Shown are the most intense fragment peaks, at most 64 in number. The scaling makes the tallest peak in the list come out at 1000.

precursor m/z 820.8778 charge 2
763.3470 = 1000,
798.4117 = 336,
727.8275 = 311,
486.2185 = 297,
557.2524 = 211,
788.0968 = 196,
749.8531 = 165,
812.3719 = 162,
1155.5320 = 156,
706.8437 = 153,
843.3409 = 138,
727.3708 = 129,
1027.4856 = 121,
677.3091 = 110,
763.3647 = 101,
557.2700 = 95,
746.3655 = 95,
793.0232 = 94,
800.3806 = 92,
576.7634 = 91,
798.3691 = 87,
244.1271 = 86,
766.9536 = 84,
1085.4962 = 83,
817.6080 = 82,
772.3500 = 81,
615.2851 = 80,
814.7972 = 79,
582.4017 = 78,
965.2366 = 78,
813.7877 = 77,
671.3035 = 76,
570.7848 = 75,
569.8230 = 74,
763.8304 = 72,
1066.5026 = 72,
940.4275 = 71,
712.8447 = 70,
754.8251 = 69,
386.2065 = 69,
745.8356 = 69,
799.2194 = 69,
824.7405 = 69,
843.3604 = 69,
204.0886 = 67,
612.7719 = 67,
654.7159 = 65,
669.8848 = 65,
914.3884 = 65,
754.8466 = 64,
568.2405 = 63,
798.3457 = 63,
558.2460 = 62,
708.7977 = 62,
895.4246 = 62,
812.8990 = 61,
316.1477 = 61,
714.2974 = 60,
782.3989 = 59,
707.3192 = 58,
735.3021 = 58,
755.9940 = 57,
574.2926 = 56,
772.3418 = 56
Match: [+42.0106]-ADKEAGGGDAGPRETAP (confidence 0.99)
Mods: acetylation on the N-terminus; Molecular formula: C66H105N21O28; Precursor mass error: -1.7 ppm; Matched intensity: 51%; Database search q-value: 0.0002; Protein match: Heat shock 70 kDa protein 12A (Hspa12a, Q8K0U4); Organism: Mus musculus; Residues whose order the peaks leave open: A1-D2, K3-E4, G8-D9, G11-R13
Annotated peaks:
763.3470 = 1000 b16(2+),
798.4117 = 336 y8,
727.8275 = 311 b15(2+),
486.2185 = 297 b4,
557.2524 = 211 b5,
788.0968 = 196 ?,
749.8531 = 165 ?,
812.3719 = 162 precursor-NH3(2+),
1155.5320 = 156 y13,
706.8437 = 153 y15(2+),
843.3409 = 138 b9,
727.3708 = 129 y7,
1027.4856 = 121 y11,
677.3091 = 110 b14(2+),
763.3647 = 101 ?,
557.2700 = 95 ?,
746.3655 = 95 ?,
793.0232 = 94 ?,
800.3806 = 92 ?,
576.7634 = 91 ?,
798.3691 = 87 ?,
244.1271 = 86 int(DK),
766.9536 = 84 ?,
1085.4962 = 83 ?,
817.6080 = 82 ?,
772.3500 = 81 ?,
615.2851 = 80 ?,
814.7972 = 79 ?,
582.4017 = 78 ?,
965.2366 = 78 ?,
813.7877 = 77 ?,
671.3035 = 76 b7,
570.7848 = 75 ?,
569.8230 = 74 ?,
763.8304 = 72 ?,
1066.5026 = 72 y12-H2O,
940.4275 = 71 ?,
712.8447 = 70 ?,
754.8251 = 69 b16-NH3(2+),
386.2065 = 69 ?,
745.8356 = 69 ?,
799.2194 = 69 ?,
824.7405 = 69 ?,
843.3604 = 69 ?,
204.0886 = 67 ?,
612.7719 = 67 b13(2+),
654.7159 = 65 ?,
669.8848 = 65 ?,
914.3884 = 65 b10,
754.8466 = 64 ?,
568.2405 = 63 ?,
798.3457 = 63 ?,
558.2460 = 62 ?,
708.7977 = 62 ?,
895.4246 = 62 y9-H2O,
812.8990 = 61 ?,
316.1477 = 61 ?,
714.2974 = 60 ?,
782.3989 = 59 ?,
707.3192 = 58 ?,
735.3021 = 58 ?,
755.9940 = 57 ?,
574.2926 = 56 ?,
772.3418 = 56 ?

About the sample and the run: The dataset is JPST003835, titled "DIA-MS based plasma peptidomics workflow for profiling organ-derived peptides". Material from Mus musculus was analysed. Sample conditions: material: kidney; extract: endogenous peptide extract. Note that the peptides were measured with no protease digestion. Spectra were acquired on timsTOF HT.